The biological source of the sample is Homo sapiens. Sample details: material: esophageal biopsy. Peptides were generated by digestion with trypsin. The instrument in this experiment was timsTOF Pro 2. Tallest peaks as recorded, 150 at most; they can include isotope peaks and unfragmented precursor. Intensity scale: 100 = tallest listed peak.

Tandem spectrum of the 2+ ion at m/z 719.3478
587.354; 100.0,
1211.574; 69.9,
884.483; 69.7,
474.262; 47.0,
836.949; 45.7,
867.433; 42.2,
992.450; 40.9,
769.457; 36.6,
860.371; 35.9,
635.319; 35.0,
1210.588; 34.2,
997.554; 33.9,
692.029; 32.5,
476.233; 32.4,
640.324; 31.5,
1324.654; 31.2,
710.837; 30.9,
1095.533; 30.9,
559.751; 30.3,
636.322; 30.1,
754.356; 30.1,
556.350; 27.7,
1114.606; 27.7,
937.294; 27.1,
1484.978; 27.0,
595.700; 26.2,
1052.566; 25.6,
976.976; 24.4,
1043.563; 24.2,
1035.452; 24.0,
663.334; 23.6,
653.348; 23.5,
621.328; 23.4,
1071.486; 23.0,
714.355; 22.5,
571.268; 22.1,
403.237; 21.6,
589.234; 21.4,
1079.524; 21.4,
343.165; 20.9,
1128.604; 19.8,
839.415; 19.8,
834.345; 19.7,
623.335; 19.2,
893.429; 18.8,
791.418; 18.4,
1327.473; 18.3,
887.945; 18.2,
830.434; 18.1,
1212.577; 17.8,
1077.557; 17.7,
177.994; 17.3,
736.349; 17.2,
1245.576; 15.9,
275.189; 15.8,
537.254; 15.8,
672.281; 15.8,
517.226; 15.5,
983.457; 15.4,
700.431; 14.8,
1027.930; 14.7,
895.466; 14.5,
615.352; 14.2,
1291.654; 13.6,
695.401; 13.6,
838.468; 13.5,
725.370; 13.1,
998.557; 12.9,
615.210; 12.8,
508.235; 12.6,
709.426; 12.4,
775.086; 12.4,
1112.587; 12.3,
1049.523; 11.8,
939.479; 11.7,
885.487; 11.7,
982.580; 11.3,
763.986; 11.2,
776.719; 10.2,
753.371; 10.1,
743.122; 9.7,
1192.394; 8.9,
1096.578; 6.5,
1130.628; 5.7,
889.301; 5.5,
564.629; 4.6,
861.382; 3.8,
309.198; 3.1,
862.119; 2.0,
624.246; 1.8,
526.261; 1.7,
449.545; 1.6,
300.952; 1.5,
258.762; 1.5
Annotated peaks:
403.237  y3+ +EVR
474.262  y4+ +A
587.354  y5+ +I
700.431  y6+ +I
867.433  y7+ +S[Phospho]
1095.533  y9+ +LD
1210.588  y10+ +D
343.165  b3+ +NLD
571.268  b5+ +LD
769.457  y7-H3PO4+
884.483  y8-H3PO4+
997.554  y9-H3PO4+
1112.587  y10-H3PO4+
753.371  b7-H3PO4+
1245.576  b11-H2O+
710.837  prec-NH3++
885.487  y8-H3PO4+ M+1
998.557  y9-H3PO4+ M+1
Rank 1: NLDLDS[Phospho]IIAEVR - 0.99
Modifications: phosphorylation on S6
Theoretical neutral mass: 1436.6912 Da
Backbone bonds with an ion: 7 of 11
Observed mass: 1436.681 Da